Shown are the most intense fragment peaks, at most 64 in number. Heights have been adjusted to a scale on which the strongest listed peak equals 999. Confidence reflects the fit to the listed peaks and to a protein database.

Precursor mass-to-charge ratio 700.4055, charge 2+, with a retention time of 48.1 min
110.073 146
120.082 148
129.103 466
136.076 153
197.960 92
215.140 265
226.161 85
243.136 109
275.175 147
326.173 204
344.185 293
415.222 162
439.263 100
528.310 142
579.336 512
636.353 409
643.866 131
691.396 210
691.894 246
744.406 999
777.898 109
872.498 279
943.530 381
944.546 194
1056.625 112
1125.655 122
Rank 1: LETLAKPTRDQK
Estimated confidence: 99%
Modified residues: none; Chemical formula: C60H106N18O20; Calculated monoisotopic mass: 1398.7831 Da; Intensity explained: 79%; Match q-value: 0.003; Measured neutral mass: 1398.796 Da; Termini: one end was not made by the enzyme; Order not fixed by the main ion series: P7-D10, Q11-K12
Labelled peaks: {"y1-H2O": 129.103, "a2": 215.140, "b2": 243.136, "y2": 275.175, "b3-H2O": 326.173, "b3": 344.185, "internal-ETLA": 415.222, "b4-H2O": 439.263, "b5": 528.310, "y10^2": 579.336, "y11^2": 643.866, "precursor-H2O^2": 691.396, "precursor-NH3^2": 691.894, "y6": 744.406, "y7": 872.498, "y8": 943.530, "y9": 1056.625, "b10": 1125.655}

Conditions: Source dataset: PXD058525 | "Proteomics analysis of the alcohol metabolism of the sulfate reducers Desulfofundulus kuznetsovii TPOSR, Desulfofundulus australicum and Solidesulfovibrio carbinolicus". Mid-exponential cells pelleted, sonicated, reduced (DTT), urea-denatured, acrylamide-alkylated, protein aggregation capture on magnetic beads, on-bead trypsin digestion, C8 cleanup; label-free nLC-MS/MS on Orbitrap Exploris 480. Experimental condition: material: cells; genotype: wild type; treatment: electron donor: methanol; dose: 20 mM; medium: sulfate basal medium with cobalt and vitamin B12; time: mid-exponential phase. The digest was prepared with trypsin. Fragment spectra were generated by HCD and measured on Orbitrap Exploris 480.